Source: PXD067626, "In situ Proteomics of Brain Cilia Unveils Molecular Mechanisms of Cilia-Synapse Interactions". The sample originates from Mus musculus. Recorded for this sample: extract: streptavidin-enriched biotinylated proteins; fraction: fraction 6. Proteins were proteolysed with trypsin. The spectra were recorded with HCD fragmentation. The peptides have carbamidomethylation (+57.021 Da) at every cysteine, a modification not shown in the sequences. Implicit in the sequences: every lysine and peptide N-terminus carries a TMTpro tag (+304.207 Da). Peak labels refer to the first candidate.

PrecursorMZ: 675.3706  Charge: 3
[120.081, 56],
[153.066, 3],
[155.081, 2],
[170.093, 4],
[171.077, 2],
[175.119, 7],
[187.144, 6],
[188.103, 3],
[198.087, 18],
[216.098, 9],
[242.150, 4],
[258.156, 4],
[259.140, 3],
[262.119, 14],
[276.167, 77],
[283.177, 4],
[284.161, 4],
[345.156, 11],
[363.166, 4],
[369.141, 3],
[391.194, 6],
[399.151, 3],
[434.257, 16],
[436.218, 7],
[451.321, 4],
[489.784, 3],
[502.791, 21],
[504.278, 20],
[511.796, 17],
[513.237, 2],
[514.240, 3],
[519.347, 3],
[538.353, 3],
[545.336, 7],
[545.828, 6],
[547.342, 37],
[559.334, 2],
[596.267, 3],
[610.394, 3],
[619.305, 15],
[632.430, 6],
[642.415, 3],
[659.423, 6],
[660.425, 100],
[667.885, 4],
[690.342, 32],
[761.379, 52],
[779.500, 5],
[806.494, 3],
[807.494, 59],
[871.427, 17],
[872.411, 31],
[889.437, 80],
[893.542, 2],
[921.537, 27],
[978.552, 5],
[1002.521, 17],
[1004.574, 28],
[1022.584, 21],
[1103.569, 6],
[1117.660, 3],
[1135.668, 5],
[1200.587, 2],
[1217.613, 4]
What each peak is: y1 at 175.119; y2 at 276.167; y3 at 391.194; y4 at 504.278; y5 at 619.305; y6 at 690.342; y7 at 761.379; y8 at 889.437; y9 at 1002.521; y10 at 1103.569; y11 at 1217.613; b1 at 434.257; b2 at 547.342; b3 at 660.425; b4 at 807.494; b5 at 921.537; b6 at 1022.584; b7 at 1135.668; y2-H2O at 258.156; y2-NH3 at 259.140; y8-H2O at 871.427; y8-NH3 at 872.411; y8-H2O 2+ at 436.218; y11-NH3 at 1200.587; b3-H2O at 642.415; b6-H2O at 1004.574; b7-H2O at 1117.660; a2 at 519.347; a3 at 632.430; a4 at 779.500; a5 at 893.542; int. NT-CO at 188.103; int. NT-H2O at 198.087; int. NT at 216.098; int. IQ at 242.150; int. FN at 262.119; int. FNT-H2O at 345.156; int. FNT at 363.166; immonium F at 120.081
Call: ELLFNTIQAADIDTR 99%
Calculated mass: 2023.0911 Da | Matched intensity: 87% | Bond coverage: 14 of 14 | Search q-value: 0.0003 | Protein: Actin-related protein 2 (Actr2, P61161) | Location: 280-294 | Taxon: Mus musculus | Precursor neutral mass: 2023.090 Da | Cleavage: one end was not made by the enzyme | Order not shown by the fragments: none